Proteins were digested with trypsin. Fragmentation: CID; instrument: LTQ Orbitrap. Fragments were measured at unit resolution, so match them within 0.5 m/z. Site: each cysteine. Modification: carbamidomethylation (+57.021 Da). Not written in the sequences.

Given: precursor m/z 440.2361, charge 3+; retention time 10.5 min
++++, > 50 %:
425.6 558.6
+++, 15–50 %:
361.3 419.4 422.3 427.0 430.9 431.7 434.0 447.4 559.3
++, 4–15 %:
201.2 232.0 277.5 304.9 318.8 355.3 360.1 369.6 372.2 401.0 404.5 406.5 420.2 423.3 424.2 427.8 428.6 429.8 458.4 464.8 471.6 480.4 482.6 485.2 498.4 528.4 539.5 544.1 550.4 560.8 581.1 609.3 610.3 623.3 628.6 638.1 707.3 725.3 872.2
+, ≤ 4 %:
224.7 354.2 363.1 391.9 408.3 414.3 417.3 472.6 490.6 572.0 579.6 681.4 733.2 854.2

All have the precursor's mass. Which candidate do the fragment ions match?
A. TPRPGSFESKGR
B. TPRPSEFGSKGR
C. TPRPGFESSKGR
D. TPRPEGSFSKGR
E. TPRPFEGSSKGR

Pick D, TPRPEGSFSKGR. The counts of b and y ions that match are 12 for A, 13 for B, 11 for C, 17 for D and 11 for E.

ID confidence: 0.99
Fragment assignments:
232.0 → y2
360.1 → y3
681.4 → y6
369.6 → y7++
560.8 → y10++
609.3 → y11++
581.1 → b5
638.1 → b6
725.3 → b7
872.2 → b8
425.6 → y8-H2O++ or y8-NH3++